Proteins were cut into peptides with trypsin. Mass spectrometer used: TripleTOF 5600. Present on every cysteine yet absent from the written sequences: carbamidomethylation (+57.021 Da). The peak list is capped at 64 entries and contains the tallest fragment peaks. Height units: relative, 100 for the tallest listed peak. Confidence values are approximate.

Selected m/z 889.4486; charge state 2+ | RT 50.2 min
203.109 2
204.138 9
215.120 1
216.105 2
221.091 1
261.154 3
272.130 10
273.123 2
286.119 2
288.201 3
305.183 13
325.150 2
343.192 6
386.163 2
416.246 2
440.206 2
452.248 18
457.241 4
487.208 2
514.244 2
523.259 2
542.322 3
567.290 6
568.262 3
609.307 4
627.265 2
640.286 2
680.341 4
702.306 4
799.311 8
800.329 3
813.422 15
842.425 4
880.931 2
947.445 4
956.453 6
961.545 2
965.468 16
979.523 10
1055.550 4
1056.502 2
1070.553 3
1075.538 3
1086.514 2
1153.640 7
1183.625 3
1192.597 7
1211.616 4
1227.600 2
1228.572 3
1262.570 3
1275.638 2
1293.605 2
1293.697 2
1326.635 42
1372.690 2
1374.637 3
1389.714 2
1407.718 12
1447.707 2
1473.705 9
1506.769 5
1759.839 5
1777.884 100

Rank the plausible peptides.
VGDVNTARPGMLDFTGK
Estimated confidence: 99%
Alternatives: nothing close

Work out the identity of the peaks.
ion	m/z
y(2)	204.138
internal PGM	286.119
y(3)	305.183
internal GDVN	386.163
y(4)	452.248
b(6)-H2O	568.262
b(7)-NH3	640.286
b(8)	813.422
precursor-NH3 2+	880.931
y(9)	965.468
a(12)	1183.625
y(11)	1192.597
b(12)	1211.616
y(12)-H2O	1275.638
b(13)	1326.635
y(13)-H2O	1389.714
y(13)	1407.718
b(14)	1473.705
y(14)	1506.769
precursor	1777.884

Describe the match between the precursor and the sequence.
The deviation from the calculated m/z of 889.4487 is -0.1 ppm.